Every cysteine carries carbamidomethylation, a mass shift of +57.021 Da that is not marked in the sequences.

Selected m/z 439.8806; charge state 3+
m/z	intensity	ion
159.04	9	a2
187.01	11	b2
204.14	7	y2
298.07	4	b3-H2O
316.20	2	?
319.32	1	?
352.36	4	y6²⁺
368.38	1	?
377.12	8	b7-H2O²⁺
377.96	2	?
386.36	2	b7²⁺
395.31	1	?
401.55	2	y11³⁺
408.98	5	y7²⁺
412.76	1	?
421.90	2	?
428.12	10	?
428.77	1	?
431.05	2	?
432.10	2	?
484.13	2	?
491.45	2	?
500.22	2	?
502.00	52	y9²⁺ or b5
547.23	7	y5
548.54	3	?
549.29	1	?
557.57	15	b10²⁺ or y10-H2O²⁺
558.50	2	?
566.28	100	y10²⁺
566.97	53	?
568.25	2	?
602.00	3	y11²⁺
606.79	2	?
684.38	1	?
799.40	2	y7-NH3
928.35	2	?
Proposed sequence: DAEDALRDLDGK (prob. 0.50); DAEDAIRDLDGK (prob. 0.50)
The sequence fits with Ile and with Leu.
Observed mass: 1316.620 Da

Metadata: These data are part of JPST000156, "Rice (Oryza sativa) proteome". This one is from Oryza sativa. Recorded for this sample: material: undifferentiated cultured cells; extract: tryptic digest; fraction: IEF fraction 1. The sample was digested using trypsin. The mass spectrometer used for acquisition was LTQ Orbitrap. Fragments were measured at unit resolution, so match them within 0.5 m/z.